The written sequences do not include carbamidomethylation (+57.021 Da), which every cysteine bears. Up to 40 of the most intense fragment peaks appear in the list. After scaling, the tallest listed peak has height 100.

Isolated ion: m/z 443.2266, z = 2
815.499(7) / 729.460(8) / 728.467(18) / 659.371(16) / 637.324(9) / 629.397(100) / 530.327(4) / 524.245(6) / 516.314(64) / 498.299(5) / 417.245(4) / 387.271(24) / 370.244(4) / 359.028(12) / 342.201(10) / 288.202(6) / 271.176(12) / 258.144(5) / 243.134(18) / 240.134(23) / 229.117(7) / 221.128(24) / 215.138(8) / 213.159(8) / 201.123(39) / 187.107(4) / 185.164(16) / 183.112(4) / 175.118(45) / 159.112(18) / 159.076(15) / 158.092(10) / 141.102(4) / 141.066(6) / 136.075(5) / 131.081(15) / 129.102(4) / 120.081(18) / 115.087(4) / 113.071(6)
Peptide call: TFLFSDR (confidence 0.95)
Modifications: none; Calculated mass: 884.4392 Da; Mass error: -0.6 ppm; Matched intensity: 18%; Bonds covered: 3 of 6; Protein: Alpha-2-macroglobulin domain-containing protein (HMPREF9195_01660, A0AA87NR55); Residues: 698-704; Order not shown by the fragments: T1-F2, F4-D6
Fragment assignments: 175.118 -> y1 | 221.128 -> a2 | 120.081 -> imm. F | 158.092 -> y1-NH3 | 637.324 -> y5 | 524.245 -> y4
Probable second peptide in the scan: ASVLEVLR/2 at m/z 443.77, with 159.076 -> b2 | 258.144 -> b3 | 288.202 -> y2 | 387.271 -> y3 | 516.314 -> y4 | 629.397 -> y5 | 728.467 -> y6 | 815.499 -> y7

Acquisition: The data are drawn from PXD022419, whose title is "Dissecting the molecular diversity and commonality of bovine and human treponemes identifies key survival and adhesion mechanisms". The proteins had been digested by trypsin. Measurements were performed with Q Exactive as the instrument.